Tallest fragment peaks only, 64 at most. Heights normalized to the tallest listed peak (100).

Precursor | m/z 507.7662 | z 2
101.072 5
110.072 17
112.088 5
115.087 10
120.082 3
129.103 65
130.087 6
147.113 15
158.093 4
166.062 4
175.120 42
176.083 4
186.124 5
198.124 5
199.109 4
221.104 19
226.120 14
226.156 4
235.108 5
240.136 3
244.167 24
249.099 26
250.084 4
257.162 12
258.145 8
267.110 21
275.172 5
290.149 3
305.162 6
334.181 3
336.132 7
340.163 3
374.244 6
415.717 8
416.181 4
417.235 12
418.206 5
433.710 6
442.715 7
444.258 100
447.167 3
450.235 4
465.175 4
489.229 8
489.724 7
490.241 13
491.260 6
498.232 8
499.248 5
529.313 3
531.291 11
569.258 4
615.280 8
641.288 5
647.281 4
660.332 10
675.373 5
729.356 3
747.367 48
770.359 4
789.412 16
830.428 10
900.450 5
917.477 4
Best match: PQNTAEVQK
Assignment confidence: 0.90
Formula: C42H71N13O16 | Intensity explained: 27% | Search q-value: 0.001 | From protein: Poliovirus receptor (PVR, P15151) | Organism: Homo sapiens | Measured neutral mass: 1013.518 Da
Annotated peaks:
mz,ion
101.072,Imm-Q
129.103,y1-H2O
130.087,y1-NH3
147.113,y1
198.124,a2
226.120,b2
257.162,y2-H2O
258.145,y2-NH3
275.172,y2
340.163,b3
374.244,y3
450.235,y8-H2O^2
499.248,p-NH3^2
641.288,b6
675.373,y6
789.412,y7
900.450,y8-NH3
917.477,y8

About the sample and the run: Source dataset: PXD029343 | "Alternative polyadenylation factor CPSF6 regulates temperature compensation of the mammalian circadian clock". The sample was sourced from Homo sapiens. Sample conditions: strain: U-2 OS; material: cells. Enzymatic digestion was performed using trypsin. Mass spectrometer: Q Exactive HF. Fragmentation method: HCD.